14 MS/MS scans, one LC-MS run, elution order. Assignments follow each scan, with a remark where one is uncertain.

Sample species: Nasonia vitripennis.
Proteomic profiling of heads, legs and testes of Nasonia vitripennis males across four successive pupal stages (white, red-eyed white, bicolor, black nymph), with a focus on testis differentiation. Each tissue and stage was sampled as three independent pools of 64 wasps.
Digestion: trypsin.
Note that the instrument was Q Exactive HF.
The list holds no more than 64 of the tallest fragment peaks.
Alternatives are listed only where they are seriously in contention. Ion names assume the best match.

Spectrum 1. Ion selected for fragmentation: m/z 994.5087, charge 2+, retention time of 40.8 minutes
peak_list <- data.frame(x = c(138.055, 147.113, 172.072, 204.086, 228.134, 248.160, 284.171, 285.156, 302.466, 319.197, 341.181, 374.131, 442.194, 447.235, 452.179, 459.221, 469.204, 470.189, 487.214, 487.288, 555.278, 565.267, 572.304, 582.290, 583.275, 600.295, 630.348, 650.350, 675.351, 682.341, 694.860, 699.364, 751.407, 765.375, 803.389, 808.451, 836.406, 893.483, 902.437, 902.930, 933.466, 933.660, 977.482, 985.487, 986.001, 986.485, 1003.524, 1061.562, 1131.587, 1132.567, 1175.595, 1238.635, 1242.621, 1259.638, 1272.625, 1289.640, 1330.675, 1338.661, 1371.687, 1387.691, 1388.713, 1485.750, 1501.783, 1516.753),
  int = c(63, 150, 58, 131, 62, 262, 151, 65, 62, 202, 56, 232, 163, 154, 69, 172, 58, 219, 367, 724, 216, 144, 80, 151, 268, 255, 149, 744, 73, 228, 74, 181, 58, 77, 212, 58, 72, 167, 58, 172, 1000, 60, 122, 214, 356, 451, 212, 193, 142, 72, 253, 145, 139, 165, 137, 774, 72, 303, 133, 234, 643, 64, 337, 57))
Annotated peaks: 147.113 (y1); 172.072 (int(GN)); 228.134 (int(NL)); 248.160 (y2); 285.156 (int(GNL)); 319.197 (y3); 341.181 (int(PAAT)); 374.131 (b4); 459.221 (a5); 469.204 (b5-H2O); 470.189 (b5-NH3); 487.214 (b5); 487.288 (y5); 572.304 (a6); 582.290 (b6-H2O); 583.275 (b6-NH3); 600.295 (b6); 650.350 (y6); 682.341 (b7-NH3); 694.860 (y13 2+); 699.364 (b7); 751.407 (y14 2+); 765.375 (y7); 836.406 (y8); 893.483 (y17 2+); 933.466 (y9); 985.487 (parent-H2O 2+); 986.001 (parent-NH3 2+); 1061.562 (y10); 1175.595 (y11); 1272.625 (y12-NH3); 1289.640 (y12); 1338.661 (b13); 1371.687 (y13-NH3); 1388.713 (y13); 1501.783 (y14)
Matches:
#1 SN(+0.98)GNLLVNNKPADYPAATK: 0.95

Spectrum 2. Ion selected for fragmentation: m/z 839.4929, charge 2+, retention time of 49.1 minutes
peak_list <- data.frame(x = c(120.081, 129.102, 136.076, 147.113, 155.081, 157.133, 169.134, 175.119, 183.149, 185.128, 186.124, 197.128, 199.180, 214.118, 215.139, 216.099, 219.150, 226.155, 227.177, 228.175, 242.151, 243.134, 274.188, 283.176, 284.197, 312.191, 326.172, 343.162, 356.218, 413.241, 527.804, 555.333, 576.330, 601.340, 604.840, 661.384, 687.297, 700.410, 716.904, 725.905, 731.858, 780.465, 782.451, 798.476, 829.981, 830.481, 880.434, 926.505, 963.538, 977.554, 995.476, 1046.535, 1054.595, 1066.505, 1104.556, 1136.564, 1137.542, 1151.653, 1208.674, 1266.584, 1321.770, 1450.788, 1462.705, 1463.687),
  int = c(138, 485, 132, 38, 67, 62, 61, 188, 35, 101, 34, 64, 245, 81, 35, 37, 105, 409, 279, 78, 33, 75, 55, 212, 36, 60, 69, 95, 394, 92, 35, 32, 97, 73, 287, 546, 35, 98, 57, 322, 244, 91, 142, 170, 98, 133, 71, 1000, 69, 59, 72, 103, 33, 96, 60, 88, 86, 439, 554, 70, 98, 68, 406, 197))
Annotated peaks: 155.081 (int(GP)); 175.119 (y1); 199.180 (a2); 215.139 (int(LE-CO)); 226.155 (int(PK)); 227.177 (b2); 243.134 (int(LE)); 274.188 (y2); 283.176 (int(GPK)); 326.172 (int(PEV)); 356.218 (b3); 413.241 (int(LELG)); 527.804 (y9 2+); 576.330 (y10 2+); 601.340 (y5); 604.840 (y11 2+); 661.384 (y12 2+); 700.410 (y6); 716.904 (y13-H2O 2+); 725.905 (y13 2+); 782.451 (y14 2+); 829.981 (parent-H2O 2+); 830.481 (parent-NH3 2+); 926.505 (y8); 1054.595 (y9); 1151.653 (y10); 1208.674 (y11); 1321.770 (y12)
Matches:
#1 LLELGPKPEVAQQVR picked at isotope +1: 0.99

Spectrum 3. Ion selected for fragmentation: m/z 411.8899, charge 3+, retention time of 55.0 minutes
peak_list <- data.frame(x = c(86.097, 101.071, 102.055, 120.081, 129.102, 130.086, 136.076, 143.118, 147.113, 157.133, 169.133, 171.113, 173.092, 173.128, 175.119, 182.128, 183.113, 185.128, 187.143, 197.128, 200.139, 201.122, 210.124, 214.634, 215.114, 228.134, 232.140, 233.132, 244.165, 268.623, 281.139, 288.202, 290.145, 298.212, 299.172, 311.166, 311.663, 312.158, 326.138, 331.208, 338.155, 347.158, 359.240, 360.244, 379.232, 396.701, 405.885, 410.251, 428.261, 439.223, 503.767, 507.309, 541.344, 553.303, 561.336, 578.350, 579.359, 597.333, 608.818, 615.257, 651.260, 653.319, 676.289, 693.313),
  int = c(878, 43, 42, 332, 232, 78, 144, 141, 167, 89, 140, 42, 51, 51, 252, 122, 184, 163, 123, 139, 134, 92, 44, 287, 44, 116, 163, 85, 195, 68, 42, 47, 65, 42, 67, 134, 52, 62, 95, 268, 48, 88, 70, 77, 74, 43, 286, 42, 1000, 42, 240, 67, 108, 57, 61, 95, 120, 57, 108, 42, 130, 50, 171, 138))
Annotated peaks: 86.097 (immonium L/I); 101.071 (a1); 169.133 (int(PV-CO)); 173.128 (int(VT-CO)); 175.119 (y1); 183.113 (int(VT-H2O)); 197.128 (int(PV)); 200.139 (a2); 201.122 (int(VT)); 210.124 (b2-H2O); 214.634 (y4 2+); 215.114 (y2-NH3); 228.134 (b2); 232.140 (y2); 312.158 (b3-NH3); 331.208 (y3); 396.701 (y7 2+); 405.885 (parent-H2O 3+); 410.251 (y4-H2O); 428.261 (y4); 503.767 (y9 2+); 541.344 (y5); 553.303 (y10 2+); 676.289 (b6-NH3); 693.313 (b6)
Matches:
#1 QVTINDLPVGR with a sodium ion in place of a proton (+21.982 Da) (unlocalised): 0.90

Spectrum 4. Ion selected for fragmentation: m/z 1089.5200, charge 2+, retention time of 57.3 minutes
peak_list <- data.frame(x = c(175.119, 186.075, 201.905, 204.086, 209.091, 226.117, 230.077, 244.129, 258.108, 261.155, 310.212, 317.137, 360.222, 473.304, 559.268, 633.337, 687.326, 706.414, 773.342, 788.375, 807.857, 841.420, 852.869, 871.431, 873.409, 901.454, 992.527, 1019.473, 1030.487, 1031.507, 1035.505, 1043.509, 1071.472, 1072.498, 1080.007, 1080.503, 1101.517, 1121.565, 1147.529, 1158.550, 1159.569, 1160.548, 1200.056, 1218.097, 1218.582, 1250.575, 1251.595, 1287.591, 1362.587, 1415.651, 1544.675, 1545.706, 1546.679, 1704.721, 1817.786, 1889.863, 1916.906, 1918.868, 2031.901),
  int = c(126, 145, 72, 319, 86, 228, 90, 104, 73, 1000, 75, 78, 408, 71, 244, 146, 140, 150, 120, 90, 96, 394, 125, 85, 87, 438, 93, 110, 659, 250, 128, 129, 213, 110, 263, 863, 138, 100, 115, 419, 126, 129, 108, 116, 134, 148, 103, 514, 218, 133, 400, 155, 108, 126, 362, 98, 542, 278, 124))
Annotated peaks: 244.129 (y2-NH3); 258.108 (int(EQ)); 261.155 (y2); 317.137 (b2); 360.222 (y3); 473.304 (y4); 559.268 (b4); 633.337 (y5); 687.326 (b5); 788.375 (b6); 852.869 (b13 2+); 873.409 (y7-NH3); 901.454 (b7); 1019.473 (y8); 1030.487 (b8); 1080.007 (parent-H2O 2+); 1080.503 (parent-NH3 2+); 1147.529 (y9); 1158.550 (b9); 1287.591 (b10); 1415.651 (b11); 1544.675 (b12); 1704.721 (b13); 1817.786 (b14); 1916.906 (b15)
Matches:
#1 C(+57.02)RLEQTLEQEQEC(+57.02)LVNK picked at isotope +1: 0.99

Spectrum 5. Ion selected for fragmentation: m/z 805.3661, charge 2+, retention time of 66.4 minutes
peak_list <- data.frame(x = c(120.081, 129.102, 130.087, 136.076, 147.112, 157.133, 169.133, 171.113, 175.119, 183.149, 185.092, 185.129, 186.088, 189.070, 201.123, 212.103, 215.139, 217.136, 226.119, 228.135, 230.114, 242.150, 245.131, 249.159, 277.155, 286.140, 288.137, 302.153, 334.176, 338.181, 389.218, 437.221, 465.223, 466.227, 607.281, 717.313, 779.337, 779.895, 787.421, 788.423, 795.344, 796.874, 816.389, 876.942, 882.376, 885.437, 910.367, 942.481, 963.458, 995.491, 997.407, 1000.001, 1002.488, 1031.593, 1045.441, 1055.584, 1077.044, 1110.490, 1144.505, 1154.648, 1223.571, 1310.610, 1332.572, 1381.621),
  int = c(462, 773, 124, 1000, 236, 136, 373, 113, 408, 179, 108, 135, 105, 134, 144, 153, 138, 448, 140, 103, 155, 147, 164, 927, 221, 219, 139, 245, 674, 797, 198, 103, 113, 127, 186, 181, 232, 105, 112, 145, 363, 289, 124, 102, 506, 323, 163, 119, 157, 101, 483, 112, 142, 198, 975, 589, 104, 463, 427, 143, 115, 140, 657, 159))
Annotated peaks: 136.076 (immonium Y); 171.113 (int(IG)); 175.119 (y1); 189.070 (int(GM)); 249.159 (a2); 277.155 (b2); 288.137 (int(GMV)); 302.153 (int(IGM)); 334.176 (b3); 338.181 (y2); 607.281 (y5); 795.344 (y7); 882.376 (y8); 1045.441 (y9); 1144.505 (y10); 1332.572 (y12)
Matches:
#1 YIGMVYSGMGPDYR picked at isotope +1: 0.99

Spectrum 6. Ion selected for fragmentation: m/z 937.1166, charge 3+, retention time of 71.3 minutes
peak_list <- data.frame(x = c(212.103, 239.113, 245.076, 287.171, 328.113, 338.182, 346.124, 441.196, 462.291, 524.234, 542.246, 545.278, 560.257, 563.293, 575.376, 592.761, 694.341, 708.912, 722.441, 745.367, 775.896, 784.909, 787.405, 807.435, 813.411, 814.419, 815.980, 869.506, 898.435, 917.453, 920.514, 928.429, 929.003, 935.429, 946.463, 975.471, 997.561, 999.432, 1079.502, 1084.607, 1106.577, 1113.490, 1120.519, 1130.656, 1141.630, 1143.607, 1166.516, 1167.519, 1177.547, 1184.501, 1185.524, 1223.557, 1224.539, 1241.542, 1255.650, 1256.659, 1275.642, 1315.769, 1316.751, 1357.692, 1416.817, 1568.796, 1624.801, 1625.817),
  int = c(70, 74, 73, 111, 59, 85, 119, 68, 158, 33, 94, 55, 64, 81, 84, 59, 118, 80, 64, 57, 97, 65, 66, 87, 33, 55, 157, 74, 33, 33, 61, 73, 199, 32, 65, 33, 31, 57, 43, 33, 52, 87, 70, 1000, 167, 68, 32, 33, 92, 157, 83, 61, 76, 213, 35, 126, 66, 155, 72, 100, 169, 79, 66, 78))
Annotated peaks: 212.103 (int(GPG)); 239.113 (b2); 462.291 (y4); 545.278 (b6-H2O); 563.293 (b6); 575.376 (y5); 592.761 (b12 2+); 694.341 (b7); 722.441 (y6); 775.896 (y14-H2O 2+); 784.909 (y14 2+); 813.411 (y15 2+); 869.506 (y7); 997.561 (y8); 999.432 (b10); 1084.607 (y9); 1113.490 (b11); 1120.519 (b12-CH4SO); 1141.630 (y10); 1166.516 (b12-H2O); 1167.519 (b12-H2O M+1); 1177.547 (b13-CH4SO); 1184.501 (b12); 1241.542 (b13); 1256.659 (y11); 1357.692 (y12); 1568.796 (y14); 1625.817 (y15)
Matches:
#1 HTGPGIMSM(+15.99)ANAGPNTN(+0.98)GSQFFITTIK: 0.90
#2 HTGPGIM(+15.99)SMANAGPNTN(+0.98)GSQFFITTIK: 0.05

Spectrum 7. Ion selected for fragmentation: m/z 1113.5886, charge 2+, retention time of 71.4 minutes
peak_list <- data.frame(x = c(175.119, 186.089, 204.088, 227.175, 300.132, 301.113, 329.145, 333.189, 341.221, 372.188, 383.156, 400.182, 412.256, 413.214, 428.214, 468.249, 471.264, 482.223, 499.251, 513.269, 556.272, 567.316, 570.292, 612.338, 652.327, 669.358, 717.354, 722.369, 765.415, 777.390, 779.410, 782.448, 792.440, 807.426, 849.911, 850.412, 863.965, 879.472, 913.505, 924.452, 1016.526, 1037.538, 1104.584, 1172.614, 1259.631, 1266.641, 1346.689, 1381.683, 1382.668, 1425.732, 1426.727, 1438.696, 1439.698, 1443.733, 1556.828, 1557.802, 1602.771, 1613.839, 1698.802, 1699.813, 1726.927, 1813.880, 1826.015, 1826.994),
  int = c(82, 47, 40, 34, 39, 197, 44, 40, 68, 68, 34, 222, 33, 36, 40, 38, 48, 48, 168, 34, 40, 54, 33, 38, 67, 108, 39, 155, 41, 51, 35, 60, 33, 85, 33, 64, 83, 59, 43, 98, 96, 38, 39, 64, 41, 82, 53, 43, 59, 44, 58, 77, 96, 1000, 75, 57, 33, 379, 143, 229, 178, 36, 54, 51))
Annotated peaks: 175.119 (y1); 186.089 (b2); 301.113 (b3); 329.145 (int(NDV)); 372.188 (a4); 383.156 (b4-NH3); 400.182 (b4); 428.214 (int(NDVV)); 482.223 (b5-NH3); 499.251 (b5); 612.338 (b6); 652.327 (b7-NH3); 669.358 (b7); 722.369 (y14 2+); 765.415 (b8-NH3); 782.448 (b8); 792.440 (y7); 807.426 (y16 2+); 863.965 (y17 2+); 879.472 (y8); 913.505 (y18 2+); 1016.526 (y9); 1104.584 (parent-NH3 2+); 1172.614 (y11); 1259.631 (y12); 1346.689 (b14); 1425.732 (y14-H2O); 1426.727 (y14-NH3); 1443.733 (y14); 1556.828 (y15); 1613.839 (y16); 1726.927 (y17); 1826.015 (y18)
Matches:
#1 ANDVVIGLPSSGVHSNGFSLVR picked at isotope +1: 0.99

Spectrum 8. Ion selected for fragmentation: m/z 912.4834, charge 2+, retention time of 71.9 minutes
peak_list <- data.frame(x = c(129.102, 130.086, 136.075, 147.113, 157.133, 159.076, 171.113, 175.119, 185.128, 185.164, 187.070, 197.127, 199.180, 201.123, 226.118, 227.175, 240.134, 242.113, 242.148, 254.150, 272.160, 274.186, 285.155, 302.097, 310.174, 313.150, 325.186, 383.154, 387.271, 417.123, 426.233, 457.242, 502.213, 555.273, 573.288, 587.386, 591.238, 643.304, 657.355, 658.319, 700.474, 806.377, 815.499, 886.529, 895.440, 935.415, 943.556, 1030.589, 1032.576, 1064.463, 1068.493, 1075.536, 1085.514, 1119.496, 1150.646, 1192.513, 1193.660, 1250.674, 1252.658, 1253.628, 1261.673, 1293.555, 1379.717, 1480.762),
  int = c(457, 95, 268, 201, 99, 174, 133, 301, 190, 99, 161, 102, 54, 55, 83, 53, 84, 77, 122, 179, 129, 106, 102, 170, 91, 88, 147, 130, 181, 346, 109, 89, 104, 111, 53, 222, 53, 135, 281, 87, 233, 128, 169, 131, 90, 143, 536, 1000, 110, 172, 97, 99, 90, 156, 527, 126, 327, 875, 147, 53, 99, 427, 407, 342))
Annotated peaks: 136.075 (immonium Y); 157.133 (a2); 159.076 (int(AS)); 175.119 (y1); 185.128 (b2); 187.070 (int(EG)); 199.180 (int(II-CO)); 201.123 (int(IS)); 227.175 (int(II)); 254.150 (b3-H2O); 272.160 (b3); 274.186 (y2); 325.186 (b4-H2O); 387.271 (y3); 426.233 (b5-H2O); 555.273 (b6-H2O); 573.288 (b6); 587.386 (y5); 700.474 (y6); 815.499 (y7); 886.529 (y8); 943.556 (y9); 1030.589 (y10); 1193.660 (y11); 1250.674 (y12); 1379.717 (y13); 1480.762 (y14)
Matches:
#1 LASATEGYSGADISIIVR picked at isotope +1: 0.99

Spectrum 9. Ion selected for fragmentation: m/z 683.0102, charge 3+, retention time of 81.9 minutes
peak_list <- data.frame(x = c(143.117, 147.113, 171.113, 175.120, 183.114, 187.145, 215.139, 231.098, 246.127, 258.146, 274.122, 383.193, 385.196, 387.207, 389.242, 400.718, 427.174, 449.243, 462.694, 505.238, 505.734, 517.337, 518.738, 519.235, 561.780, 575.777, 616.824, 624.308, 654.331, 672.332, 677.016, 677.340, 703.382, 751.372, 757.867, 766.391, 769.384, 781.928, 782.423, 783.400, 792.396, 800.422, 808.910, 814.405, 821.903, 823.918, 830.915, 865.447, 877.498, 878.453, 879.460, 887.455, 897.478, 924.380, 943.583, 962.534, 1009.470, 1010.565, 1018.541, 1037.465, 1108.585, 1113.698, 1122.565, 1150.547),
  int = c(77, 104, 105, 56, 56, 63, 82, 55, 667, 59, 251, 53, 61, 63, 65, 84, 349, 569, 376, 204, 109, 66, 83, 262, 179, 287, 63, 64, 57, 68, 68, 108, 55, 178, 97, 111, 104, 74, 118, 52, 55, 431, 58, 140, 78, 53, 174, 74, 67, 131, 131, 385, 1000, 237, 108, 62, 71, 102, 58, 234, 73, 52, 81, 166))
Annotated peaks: 147.113 (y1); 246.127 (a2); 274.122 (b2); 387.207 (b3); 400.718 (y7 2+); 449.243 (y8 2+); 677.340 (parent-NH3 3+); 766.391 (y14 2+); 782.423 (y7-H2O); 783.400 (y7-NH3); 800.422 (y7); 821.903 (y15-H2O 2+); 830.915 (y15 2+); 878.453 (y16-H2O 2+); 879.460 (y8-H2O); 887.455 (y16 2+); 897.478 (y8); 924.380 (b8); 1009.470 (a9); 1010.565 (y9); 1037.465 (b9); 1150.547 (b10)
Matches:
#1 C(+57.02)LIEALDAILPPSRPTDK + a calcium ion in place of two protons (+37.947 Da) (site open): 0.90

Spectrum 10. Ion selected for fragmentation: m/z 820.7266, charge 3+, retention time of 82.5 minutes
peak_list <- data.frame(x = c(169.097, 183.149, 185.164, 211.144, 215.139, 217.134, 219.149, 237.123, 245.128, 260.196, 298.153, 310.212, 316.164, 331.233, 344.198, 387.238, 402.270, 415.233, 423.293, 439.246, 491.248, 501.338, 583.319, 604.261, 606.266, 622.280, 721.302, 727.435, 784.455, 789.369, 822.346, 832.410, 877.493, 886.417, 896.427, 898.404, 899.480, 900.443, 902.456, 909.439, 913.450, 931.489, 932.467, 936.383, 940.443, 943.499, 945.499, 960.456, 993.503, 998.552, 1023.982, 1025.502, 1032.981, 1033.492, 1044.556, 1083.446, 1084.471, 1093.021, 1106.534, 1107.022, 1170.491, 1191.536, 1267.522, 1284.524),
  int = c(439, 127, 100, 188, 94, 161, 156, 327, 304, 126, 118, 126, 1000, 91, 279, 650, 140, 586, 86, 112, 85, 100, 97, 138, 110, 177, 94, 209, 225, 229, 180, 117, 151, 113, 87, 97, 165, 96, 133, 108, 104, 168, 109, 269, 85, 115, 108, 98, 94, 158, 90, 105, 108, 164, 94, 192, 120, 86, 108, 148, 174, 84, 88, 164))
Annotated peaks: 237.123 (a2); 310.212 (int(VPL)); 344.198 (int(VLM)); 423.293 (int(PLVL)); 491.248 (y4); 604.261 (b6-H2O); 606.266 (y5); 622.280 (b6); 721.302 (y6); 822.346 (y7); 832.410 (b8); 931.489 (b9); 936.383 (y8); 960.456 (y17-NH3 2+); 1044.556 (b10); 1083.446 (y9); 1170.491 (y10); 1267.522 (y11-NH3); 1284.524 (y11)
Matches:
#1 TYGSNVPLVLMNSFNTDDDTQK picked at isotope +1: 0.90

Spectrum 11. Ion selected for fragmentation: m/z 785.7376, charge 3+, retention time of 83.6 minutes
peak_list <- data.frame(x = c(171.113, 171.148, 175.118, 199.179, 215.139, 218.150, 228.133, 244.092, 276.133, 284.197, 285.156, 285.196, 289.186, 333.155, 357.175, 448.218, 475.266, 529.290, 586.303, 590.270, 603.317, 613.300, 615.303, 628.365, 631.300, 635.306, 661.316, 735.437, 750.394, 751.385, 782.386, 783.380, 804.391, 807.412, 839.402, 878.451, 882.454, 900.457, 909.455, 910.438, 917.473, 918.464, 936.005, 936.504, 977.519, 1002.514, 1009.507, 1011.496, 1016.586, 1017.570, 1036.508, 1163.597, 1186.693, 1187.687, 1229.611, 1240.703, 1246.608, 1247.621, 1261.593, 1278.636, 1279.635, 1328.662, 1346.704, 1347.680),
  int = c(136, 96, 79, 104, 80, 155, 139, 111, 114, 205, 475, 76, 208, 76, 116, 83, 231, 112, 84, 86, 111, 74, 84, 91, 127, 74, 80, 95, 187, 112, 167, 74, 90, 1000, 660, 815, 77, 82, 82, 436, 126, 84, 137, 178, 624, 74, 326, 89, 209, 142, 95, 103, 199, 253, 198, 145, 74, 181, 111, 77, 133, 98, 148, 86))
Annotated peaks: none made
Matches: unidentified

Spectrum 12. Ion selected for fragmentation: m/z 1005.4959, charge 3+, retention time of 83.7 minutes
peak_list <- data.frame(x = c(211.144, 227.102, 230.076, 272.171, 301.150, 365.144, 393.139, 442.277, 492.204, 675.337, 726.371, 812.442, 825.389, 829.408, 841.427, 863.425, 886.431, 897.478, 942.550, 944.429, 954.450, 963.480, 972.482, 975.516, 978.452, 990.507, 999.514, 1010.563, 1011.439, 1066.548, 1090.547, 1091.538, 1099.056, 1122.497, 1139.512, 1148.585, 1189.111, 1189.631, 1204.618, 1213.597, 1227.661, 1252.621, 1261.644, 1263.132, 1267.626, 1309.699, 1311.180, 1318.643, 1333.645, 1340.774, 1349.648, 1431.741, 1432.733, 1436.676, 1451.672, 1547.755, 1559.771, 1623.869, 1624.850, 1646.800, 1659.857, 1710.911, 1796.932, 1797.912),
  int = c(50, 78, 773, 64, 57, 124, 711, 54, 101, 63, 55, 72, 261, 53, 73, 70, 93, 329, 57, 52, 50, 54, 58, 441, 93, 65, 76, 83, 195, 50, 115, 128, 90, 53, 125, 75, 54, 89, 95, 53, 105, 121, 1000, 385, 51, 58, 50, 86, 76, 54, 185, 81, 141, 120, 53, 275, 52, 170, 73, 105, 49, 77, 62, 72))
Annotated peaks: 227.102 (int(PE)); 230.076 (b2); 365.144 (a3); 393.139 (b3); 492.204 (b4); 963.480 (y16 2+); 975.516 (y8); 1090.547 (y9); 1099.056 (y19 2+); 1148.585 (y20 2+); 1189.631 (y10); 1204.618 (y21-NH3 2+); 1252.621 (y22-H2O 2+); 1261.644 (y22 2+); 1311.180 (y23 2+); 1318.643 (y11); 1431.741 (y12); 1432.733 (y12 M+1); 1451.672 (b13-H2O); 1659.857 (y14); 1796.932 (y15)
Matches:
#1 DNYVPEVSALEHDIIEVDPETKEMLK picked at isotope +1: 0.99

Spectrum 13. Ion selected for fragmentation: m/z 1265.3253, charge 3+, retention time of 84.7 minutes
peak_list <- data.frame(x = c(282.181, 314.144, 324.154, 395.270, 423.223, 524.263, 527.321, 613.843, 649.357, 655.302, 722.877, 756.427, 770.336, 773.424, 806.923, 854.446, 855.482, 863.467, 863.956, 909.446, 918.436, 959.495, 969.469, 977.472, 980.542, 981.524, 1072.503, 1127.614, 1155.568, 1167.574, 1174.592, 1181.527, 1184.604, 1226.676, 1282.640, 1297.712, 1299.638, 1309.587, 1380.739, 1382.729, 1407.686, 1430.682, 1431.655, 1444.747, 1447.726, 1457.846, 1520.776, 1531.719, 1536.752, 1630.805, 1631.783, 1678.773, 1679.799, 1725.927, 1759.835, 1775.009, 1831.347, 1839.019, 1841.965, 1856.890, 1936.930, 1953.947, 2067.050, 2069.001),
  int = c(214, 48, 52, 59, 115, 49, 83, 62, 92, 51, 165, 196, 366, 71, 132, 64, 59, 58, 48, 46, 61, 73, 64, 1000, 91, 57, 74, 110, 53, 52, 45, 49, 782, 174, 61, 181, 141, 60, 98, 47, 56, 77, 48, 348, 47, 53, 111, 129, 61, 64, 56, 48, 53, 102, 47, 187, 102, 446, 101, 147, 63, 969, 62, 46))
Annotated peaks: 282.181 (int(PAL)); 324.154 (int(PPE)); 395.270 (b4-NH3); 423.223 (int(PPEV)); 527.321 (b5); 613.843 (b11 2+); 649.357 (b12 2+); 722.877 (b13 2+); 773.424 (y6); 806.923 (b15 2+); 854.446 (b16-H2O 2+); 863.467 (b16 2+); 959.495 (y7); 977.472 (y16 2+); 980.542 (b9); 1127.614 (b10); 1167.574 (y9-NH3); 1174.592 (y20 2+); 1184.604 (y9); 1226.676 (b11); 1297.712 (b12); 1299.638 (y10); 1430.682 (y11); 1444.747 (b13); 1531.719 (y12); 1630.805 (y13); 1725.927 (b16); 1759.835 (y14); 1775.009 (b17-CH4SO); 1839.019 (b17); 1856.890 (y15); 1936.930 (y16-NH3); 1953.947 (y16); 2067.050 (y17)
Matches:
#1 KLIGDPNLEFVAM(+15.99)PALLPPEVTMDPQWQQQIEK picked at isotope +2: 0.99

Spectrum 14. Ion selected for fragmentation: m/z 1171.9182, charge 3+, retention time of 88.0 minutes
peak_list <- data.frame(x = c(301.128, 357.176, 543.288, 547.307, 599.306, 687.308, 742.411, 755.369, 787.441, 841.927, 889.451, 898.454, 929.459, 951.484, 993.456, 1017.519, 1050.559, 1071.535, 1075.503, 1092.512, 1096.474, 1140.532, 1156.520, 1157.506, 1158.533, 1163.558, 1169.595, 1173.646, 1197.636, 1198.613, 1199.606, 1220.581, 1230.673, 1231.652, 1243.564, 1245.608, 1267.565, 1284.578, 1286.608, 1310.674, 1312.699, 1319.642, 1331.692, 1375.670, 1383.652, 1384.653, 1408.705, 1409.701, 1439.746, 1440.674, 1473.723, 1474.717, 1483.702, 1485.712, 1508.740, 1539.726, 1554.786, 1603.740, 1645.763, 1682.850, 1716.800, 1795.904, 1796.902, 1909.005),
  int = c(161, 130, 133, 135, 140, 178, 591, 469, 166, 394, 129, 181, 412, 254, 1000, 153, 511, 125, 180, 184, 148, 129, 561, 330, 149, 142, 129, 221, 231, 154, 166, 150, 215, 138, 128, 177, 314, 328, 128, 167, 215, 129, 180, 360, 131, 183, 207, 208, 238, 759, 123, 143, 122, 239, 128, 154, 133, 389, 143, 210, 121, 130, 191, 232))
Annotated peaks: 357.176 (int(LEN)); 543.288 (b5); 547.307 (y5); 599.306 (b11 2+); 755.369 (b7); 841.927 (b15 2+); 889.451 (b16-H2O 2+); 898.454 (b16 2+); 929.459 (y9-CH4SO); 951.484 (b9); 993.456 (y9); 1050.559 (b10); 1092.512 (y19-H2O 2+); 1156.520 (y10); 1169.595 (b21-H2O 2+); 1197.636 (b11); 1220.581 (y11-CH4SO); 1267.565 (y11-NH3); 1284.578 (y11); 1319.642 (y12-CH4SO); 1383.652 (y12); 1384.653 (y12 M+1); 1439.746 (b13); 1440.674 (y13); 1474.717 (b26-NH3 2+); 1539.726 (y14-CH4SO); 1603.740 (y14); 1682.850 (b15); 1716.800 (y15); 1795.904 (b16); 1796.902 (b16 M+1); 1909.005 (b17)
Matches:
#1 SAIRDPDPVVFLENELLYGVQYPM(+15.99)SDEALSK picked at isotope +2: 0.98